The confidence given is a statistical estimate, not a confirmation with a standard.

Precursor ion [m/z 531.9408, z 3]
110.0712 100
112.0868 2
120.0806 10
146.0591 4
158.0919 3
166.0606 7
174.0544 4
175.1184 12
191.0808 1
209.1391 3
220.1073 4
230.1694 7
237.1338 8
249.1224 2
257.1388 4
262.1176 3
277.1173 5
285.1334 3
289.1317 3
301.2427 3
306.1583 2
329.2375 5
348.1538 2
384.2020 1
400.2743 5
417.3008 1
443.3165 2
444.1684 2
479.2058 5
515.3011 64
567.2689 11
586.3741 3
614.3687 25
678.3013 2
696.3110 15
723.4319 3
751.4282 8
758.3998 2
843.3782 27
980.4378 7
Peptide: [TMT6plex]-VADVHFEAW[Trp->Kynurenin]MR (confidence 0.90)
Mods: a TMT 6/10/11-plex tag on the N-terminus and oxidation to kynurenine on W9; Calculated monoisotopic mass: 1592.7972 Da; Error: +2.1 ppm; Share of listed intensity explained: 93%; Protein: Class II aldolase/adducin N-terminal domain-containing protein (NEMVEDRAFT_v1g204900, A7S0I0); Location: 453-463; Precursor neutral mass: 1592.801 Da; Residues the ladder does not order: A8-W9
Identified fragments:
* 110.0712 = imm. H
* 112.0868 = imm. R-17
* 120.0806 = imm. F
* 158.0919 = y(1)-17
* 175.1184 = y(1)
* 209.1391 = int(VH-28)
* 230.1694 = tag ion
* 237.1338 = int(VH)
* 249.1224 = int(FE-28)
* 257.1388 = int(HF-28)
* 262.1176 = int(AW[Trp->Kynurenin])
* 277.1173 = int(FE)
* 285.1334 = int(HF)
* 289.1317 = y(2)-17
* 301.2427 = a(1)
* 306.1583 = y(2)
* 329.2375 = b(1)
* 348.1538 = int(FEA)
* 384.2020 = int(VHF)
* 400.2743 = b(2)
* 479.2058 = y(3)-17
* 515.3011 = b(3)
* 567.2689 = y(4)
* 586.3741 = a(4)
* 614.3687 = b(4)
* 678.3013 = y(5)-18
* 696.3110 = y(5)
* 723.4319 = a(5)
* 751.4282 = b(5)
* 843.3782 = y(6)
* 980.4378 = y(7)

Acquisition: The sample was prepared from Nematostella vectensis. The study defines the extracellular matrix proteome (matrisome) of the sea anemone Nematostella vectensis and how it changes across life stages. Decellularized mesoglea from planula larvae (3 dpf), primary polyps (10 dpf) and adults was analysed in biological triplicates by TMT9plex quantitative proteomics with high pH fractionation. Conditions of this sample: material: decellularized mesoglea (extracellular matrix). Cleaved with trypsin. Tandem mass spectra were obtained on Q Exactive.